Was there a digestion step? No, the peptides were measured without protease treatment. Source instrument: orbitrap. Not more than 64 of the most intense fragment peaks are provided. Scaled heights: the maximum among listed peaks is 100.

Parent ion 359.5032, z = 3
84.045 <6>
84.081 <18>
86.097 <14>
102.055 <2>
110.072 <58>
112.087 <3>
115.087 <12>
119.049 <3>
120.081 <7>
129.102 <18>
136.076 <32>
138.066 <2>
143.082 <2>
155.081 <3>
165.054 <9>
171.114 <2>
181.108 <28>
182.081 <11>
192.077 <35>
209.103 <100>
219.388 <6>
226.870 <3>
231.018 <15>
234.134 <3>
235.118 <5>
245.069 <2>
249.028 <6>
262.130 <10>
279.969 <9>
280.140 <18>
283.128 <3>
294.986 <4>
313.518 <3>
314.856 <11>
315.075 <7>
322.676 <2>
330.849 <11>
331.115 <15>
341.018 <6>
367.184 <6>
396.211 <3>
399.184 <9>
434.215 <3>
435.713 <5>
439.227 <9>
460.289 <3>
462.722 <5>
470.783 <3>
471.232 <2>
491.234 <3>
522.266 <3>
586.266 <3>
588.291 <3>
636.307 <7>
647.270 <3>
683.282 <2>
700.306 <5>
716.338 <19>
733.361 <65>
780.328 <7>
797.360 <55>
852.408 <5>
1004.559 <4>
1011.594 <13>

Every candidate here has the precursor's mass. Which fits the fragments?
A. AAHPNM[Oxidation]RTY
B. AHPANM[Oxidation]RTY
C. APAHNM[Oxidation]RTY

Answer: A
Matches (b and y ions) = 10 for A, 7 for B and 6 for C.

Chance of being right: 99%
Assigned peaks:
- y_6-CH4SO, 733.361
- imm. H, 110.072
- y_6, 797.360
- imm. Y, 136.076
- b_3, 280.140
- a_2, 115.087
- y_1, 182.081
- b_3-H2O, 262.130
- y_3, 439.227
- y_6²⁺, 399.184
- y_5-CH4SO, 636.307
- y_6-NH3, 780.328
- y_6-CH4SO²⁺, 367.184
- y_5, 700.306
- y_4-CH4SO, 522.266
- y_4, 586.266
- b_5, 491.234
- imm. R-NH3, 112.087
- y_2, 283.128
- b_2, 143.082
- y_5-NH3, 683.282